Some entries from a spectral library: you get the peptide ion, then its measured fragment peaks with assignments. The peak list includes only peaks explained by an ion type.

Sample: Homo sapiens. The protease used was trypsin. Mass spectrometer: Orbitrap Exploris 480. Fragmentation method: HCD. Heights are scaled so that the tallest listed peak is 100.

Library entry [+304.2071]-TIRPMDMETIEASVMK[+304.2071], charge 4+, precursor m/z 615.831
112.087, 4 [imm(R-NH3)]
141.066, 4 [int. AS-H2O]
159.077, 7 [int. AS]
159.113, 14 [int. SV-CO]
169.098, 3 [int. SV-H2O]
173.092, 7 [int. EA-CO]
183.077, 20 [int. EA-H2O]
187.108, 4 [int. SV]
187.144, 5 [int. TI-CO]
201.087, 3 [int. EA]
215.139, 3 [int. TI]
243.134, 5 [int. IE]
291.685, 4 [y2++]
305.215, 22 [intact tag]
344.128, 3 [int. PMD]
406.262, 3 [b1]
451.320, 97 [y1]
509.787, 29 [b6++]
575.309, 9 [b7++]
582.360, 100 [y2]
639.829, 36 [b8++]
658.420, 4 [b3-NH3]
681.348, 30 [b9-H2O++]
681.429, 8 [y3]
690.353, 70 [b9++]
737.890, 9 [b10-H2O++]
746.895, 20 [b10++]
768.462, 5 [y4]
811.415, 28 [b11++]
811.918, 35 [b11++ isotope]
846.935, 5 [b12++]
881.446, 12 [b13-H2O++]
881.947, 15 [b13-H2O++ isotope]
1278.656, 5 [b8]
1361.692, 3 [b9-H2O]
1379.701, 6 [b9]
Reliability: high

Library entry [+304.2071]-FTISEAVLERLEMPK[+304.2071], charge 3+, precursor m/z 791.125
120.081, 63 [imm(F)]
305.215, 69 [intact tag]
424.288, 25 [a1]
451.321, 46 [y1]
452.282, 58 [b1]
539.328, 13 [y6++]
548.373, 100 [y2]
553.333, 32 [b2]
666.414, 38 [b3]
679.413, 20 [y3]
735.440, 14 [b4-H2O]
745.439, 11 [y10++]
745.944, 13 [y10++ isotope]
882.487, 16 [b5]
953.527, 28 [b6]
960.538, 12 [y14++]
1024.606, 9 [a7]
1052.596, 24 [b7]
1319.778, 8 [y8]
1489.880, 16 [y10]
1705.958, 14 [y12]
Reliability: high

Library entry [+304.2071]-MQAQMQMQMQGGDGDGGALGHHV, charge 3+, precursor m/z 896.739
110.071, 59 [imm(H)]
186.088, 5 [int. QG]
200.103, 12 [int. QA]
232.112, 9 [int. QM-CO]
237.135, 5 [y2-H2O]
255.145, 47 [y2]
260.106, 48 [int. QM]
275.126, 11 [int. HH]
305.215, 30 [intact tag]
308.171, 4 [int. LGH]
388.167, 4 [int. QMQ]
392.204, 14 [y3]
408.260, 5 [a1]
436.255, 40 [b1]
449.226, 12 [y4]
562.310, 7 [y5]
564.314, 66 [b2]
633.346, 5 [y6]
635.350, 51 [b3]
735.416, 18 [a4]
747.393, 23 [y8]
763.409, 100 [b4]
866.451, 8 [a5]
894.450, 30 [b5]
919.440, 11 [y10]
994.513, 6 [a6]
1022.507, 29 [b6]
1091.486, 6 [y12]
1148.509, 14 [y13]
1153.553, 7 [b7]
1259.546, 9 [y14-NH3]
Reliability: high

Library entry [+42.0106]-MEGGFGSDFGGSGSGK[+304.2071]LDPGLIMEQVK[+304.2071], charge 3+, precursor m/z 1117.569
120.081, 43 [imm(F)]
146.064, 16 [a1]
155.082, 21 [int. PG]
169.061, 10 [int. EG-H2O]
174.058, 16 [b1]
177.102, 8 [int. GF-CO]
187.072, 7 [int. EG]
205.097, 7 [int. GF]
244.093, 25 [int. EGG]
258.108, 5 [int. EQ]
262.119, 5 [int. GGF]
268.165, 33 [int. PGL]
270.109, 11 [int. DPG]
303.101, 22 [b2]
305.214, 19 [intact tag]
319.140, 4 [int. GGFG]
360.123, 57 [b3]
381.250, 10 [int. PGLI]
383.194, 4 [int. LDPG]
389.148, 9 [a4]
399.133, 10 [b4-H2O]
407.156, 8 [int. FGSD]
417.144, 62 [b4]
451.320, 100 [y1]
490.329, 6 [int. GK[+304.2071]]
536.217, 6 [a5]
550.388, 43 [y2]
564.212, 7 [b5]
621.233, 5 [b6]
634.384, 9 [int. GSGK[+304.2071]]
661.419, 24 [y3-NH3]
678.447, 30 [y3]
718.442, 18 [int. GK[+304.2071]LD]
789.480, 6 [y4-H2O]
805.284, 6 [b8-H2O]
807.489, 26 [y4]
938.530, 45 [y5]
1051.613, 14 [y6]
1221.727, 5 [y8]
1300.766, 5 [y9-H2O]
1318.774, 28 [y9]
Reliability: high